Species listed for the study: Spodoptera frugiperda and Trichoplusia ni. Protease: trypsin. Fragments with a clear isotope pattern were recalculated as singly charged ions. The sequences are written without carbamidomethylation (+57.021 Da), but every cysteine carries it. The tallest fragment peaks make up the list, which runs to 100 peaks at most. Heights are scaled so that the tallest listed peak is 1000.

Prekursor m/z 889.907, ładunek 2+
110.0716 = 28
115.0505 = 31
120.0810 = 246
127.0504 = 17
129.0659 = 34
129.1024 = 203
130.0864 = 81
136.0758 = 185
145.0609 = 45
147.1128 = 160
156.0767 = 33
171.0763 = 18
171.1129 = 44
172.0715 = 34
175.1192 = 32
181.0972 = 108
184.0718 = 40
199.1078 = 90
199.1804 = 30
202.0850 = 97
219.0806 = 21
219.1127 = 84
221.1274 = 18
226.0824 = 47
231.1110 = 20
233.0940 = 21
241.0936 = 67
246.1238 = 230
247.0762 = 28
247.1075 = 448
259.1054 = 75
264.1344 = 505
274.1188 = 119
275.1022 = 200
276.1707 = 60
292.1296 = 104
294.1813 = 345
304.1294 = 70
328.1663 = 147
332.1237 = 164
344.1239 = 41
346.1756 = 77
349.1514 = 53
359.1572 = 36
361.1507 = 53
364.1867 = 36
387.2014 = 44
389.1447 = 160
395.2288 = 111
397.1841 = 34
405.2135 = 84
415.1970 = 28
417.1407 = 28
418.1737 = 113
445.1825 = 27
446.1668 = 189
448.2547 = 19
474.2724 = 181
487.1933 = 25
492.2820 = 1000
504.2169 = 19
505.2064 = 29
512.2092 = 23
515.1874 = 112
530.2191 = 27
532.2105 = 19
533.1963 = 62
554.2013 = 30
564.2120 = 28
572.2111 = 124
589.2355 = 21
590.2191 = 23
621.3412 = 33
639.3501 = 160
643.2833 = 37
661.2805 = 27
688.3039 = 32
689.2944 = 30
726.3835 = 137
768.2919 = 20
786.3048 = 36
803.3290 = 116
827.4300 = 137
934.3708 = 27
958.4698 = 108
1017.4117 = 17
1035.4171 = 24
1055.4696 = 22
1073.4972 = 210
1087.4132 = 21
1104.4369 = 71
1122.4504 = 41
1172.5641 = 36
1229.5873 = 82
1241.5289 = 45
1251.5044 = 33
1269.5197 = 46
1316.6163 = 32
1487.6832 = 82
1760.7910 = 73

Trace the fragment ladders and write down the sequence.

Neutral mass 1777.799 Da (precursor m/z 889.907, 2+).

y ladder, starting at 19.018 for water plus a proton, read from the C-terminus:
y1 147.1128: +128.0950 = K
y2 294.1813: +147.0685 = F
y3 395.2288: +101.0475 = T
y4 492.2820: +97.0532 = P
y5 639.3501: +147.0681 = F
y6 726.3835: +87.0334 = S
y7 827.4300: +101.0465 = T
y8 958.4698: +131.0398 = M
y9 1073.4972: +115.0274 = D
y10 1172.5641: +99.0669 = V
y11 1229.5873: +57.0232 = G
y12 1316.6163: +87.0290 = S
y? 1487.6832: +171.0669 = a gap that may be G + N (this step gives no order)
Last y ion to MH+: 291.12 = a gap that may be Q + Y (this step gives no order)

The b series goes from the N-terminus, and its starting value is a proton (1.007):
b2 292.1296: +291.1223 = a gap that may be Q + Y (this step gives no order)
b3 349.1514: +57.0218 = G

Between the cleavages of b 349.1514 and y 1316.6163, by the precursor mass: 114.05 = tentatively N, or G + G

Result: [291.1223]G[114.05]SGVDMTSFPTFK, incomplete where a mass is shown.

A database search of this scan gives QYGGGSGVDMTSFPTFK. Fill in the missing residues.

QY weighs 291.122, for the gap of 291.1223.
GG weighs 114.043, for the gap of 114.05.
Peptide mass: 1777.798 Da (calculated).

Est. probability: 0.99
Peaks accounted for: 115.05 = GG internal, 120.08 = imm(F), 127.05 = GS-H2O internal, 129.10 = y1-H2O, 130.09 = y1-NH3, 136.08 = imm(Y), 145.06 = GS internal, 147.11 = y1, 171.11 = PT-CO internal, 172.07 = GGG internal, 181.10 = PT-H2O internal, 199.11 = PT internal, 219.08 = DM-CO internal, 233.09 = MT internal, 247.08 = DM internal, 259.11 = GGGS internal, 264.13 = a2, 274.12 = b2-H2O, 275.10 = b2-NH3, 276.17 = y2-H2O, 292.13 = b2, 294.18 = y2, 328.17 = FPT-H2O internal, 332.12 = b3-NH3, 346.18 = FPT internal, 349.15 = b3, 359.16 = SGVD internal, 389.14 = b4-NH3, 395.23 = y3, 445.18 = b5-H2O, 446.17 = b5-NH3, 474.27 = y4-H2O, 492.28 = y4, 532.21 = b6-H2O, 533.20 = b6-NH3, 589.24 = b7-H2O, 590.22 = b7-NH3, 621.34 = y5-H2O, 639.35 = y5, 688.30 = b8-H2O, 689.29 = b8-NH3, 726.38 = y6, 803.33 = b9-H2O, 827.43 = y7, 934.37 = b10-H2O, 958.47 = y8, 1035.42 = b11-H2O, 1073.50 = y9, 1122.45 = b12-H2O, 1172.56 = y10, 1229.59 = y11, 1269.52 = b13-H2O, 1316.62 = y12, 1487.68 = y15